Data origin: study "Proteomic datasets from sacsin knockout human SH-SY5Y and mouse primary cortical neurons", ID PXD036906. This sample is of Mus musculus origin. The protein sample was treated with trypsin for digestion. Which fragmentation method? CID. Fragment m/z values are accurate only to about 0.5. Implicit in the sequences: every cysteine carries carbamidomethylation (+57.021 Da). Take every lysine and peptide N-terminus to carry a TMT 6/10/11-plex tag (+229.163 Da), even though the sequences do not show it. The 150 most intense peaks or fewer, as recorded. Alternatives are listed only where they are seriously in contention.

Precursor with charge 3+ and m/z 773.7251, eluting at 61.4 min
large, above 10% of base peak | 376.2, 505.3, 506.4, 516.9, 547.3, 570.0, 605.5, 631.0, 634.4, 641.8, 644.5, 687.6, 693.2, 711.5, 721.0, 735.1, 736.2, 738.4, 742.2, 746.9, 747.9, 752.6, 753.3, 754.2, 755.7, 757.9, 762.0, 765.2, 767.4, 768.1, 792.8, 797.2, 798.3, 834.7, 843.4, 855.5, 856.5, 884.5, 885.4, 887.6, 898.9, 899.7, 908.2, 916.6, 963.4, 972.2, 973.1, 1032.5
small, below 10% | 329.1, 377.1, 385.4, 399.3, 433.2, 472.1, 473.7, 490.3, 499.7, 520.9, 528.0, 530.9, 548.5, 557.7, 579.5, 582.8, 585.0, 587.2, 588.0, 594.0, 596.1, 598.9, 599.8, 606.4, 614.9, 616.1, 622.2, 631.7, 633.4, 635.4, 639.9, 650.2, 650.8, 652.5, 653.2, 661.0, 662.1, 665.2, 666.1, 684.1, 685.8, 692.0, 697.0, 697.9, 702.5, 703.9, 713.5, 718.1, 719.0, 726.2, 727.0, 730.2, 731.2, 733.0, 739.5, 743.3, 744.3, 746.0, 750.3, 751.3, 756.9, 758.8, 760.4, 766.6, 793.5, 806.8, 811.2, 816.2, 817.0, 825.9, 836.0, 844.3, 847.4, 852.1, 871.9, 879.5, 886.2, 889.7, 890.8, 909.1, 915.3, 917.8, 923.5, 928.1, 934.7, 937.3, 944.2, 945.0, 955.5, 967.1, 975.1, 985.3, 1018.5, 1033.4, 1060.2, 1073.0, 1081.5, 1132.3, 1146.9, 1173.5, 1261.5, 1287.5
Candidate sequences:
1. VLQNLSTM[Oxidation]ECYTEEK (0.99)
Intensity explained: 31%
Bond coverage: 9 of 14
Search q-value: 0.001
From protein: Kinesin-like protein KIF21B (Kif21b, Q9QXL1)
Location: 689-703
Residues the ladder does not order: L2-L5, T7-E9
Annotation:
376.2  y1
505.3  y2
634.4  y3
735.1  y4
762.0  y10(2+)
329.1  b1
797.2  b5
884.5  b6
1261.5  b9
711.5  b10(2+)
792.8  b11(2+)
843.4  b12(2+)
908.2  b13(2+)
972.2  b14(2+)
898.9  b13-18(2+)
963.4  b14-18(2+)
377.1  y1 M+1
506.4  y2 M+1
635.4  y3 M+1
736.2  y4 M+1
798.3  b5 M+1